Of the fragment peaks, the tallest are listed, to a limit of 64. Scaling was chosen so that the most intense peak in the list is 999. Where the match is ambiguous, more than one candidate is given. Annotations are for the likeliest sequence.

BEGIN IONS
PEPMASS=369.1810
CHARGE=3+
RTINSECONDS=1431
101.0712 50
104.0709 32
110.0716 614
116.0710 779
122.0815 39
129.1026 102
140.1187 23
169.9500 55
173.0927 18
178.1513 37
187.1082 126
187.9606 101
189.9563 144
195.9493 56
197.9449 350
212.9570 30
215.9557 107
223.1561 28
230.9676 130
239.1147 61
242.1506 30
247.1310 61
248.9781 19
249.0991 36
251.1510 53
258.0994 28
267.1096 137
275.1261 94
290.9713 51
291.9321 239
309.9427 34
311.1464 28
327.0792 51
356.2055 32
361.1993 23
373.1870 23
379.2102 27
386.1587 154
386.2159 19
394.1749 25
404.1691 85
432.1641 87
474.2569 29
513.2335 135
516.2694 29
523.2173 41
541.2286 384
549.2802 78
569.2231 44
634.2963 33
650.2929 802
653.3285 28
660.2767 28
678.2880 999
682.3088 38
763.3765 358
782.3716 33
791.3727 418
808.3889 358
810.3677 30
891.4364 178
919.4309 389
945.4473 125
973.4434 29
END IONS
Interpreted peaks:
m/z 116.07: y1 +P
m/z 187.11: y2 +A
m/z 267.11: b2 +HE
m/z 404.17: b3 +H
m/z 541.23: b4 +H
m/z 678.29: b5 +H
m/z 791.37: b6 +L
m/z 919.43: b7 +Q
m/z 249.10: b2-H2O
m/z 386.16: b3-H2O
m/z 523.22: b4-H2O
m/z 660.28: b5-H2O
m/z 973.44: b8-NH3
m/z 239.11: a2
m/z 513.23: a4
m/z 650.29: a5
m/z 763.38: a6
m/z 891.44: a7
m/z 223.16: internal HL-CO
m/z 242.15: internal LQ
m/z 247.13: internal HH-CO
m/z 251.15: internal HL
m/z 275.13: internal HH
m/z 379.21: internal HLQ
m/z 516.27: internal HHLQ
m/z 101.07: immonium Q
m/z 110.07: immonium H
Peptide candidates: {"HEHHHLQAP": "99%"}
Modifications: none | Theoretical neutral mass: 1104.5213 Da | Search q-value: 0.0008 | Protein match: C1GALT1-specific chaperone 1 (C1GALT1C1, Q96EU7) | Precursor neutral mass: 1104.521 Da | Order taken from the database: H1-E2

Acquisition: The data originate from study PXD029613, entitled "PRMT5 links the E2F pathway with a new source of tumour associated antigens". The sample was taken from Homo sapiens. The sample: strain: HCT116; material: colon cancer cells. Take into account that no protease digestion was applied to these peptides. Which instrument? Orbitrap Fusion Lumos.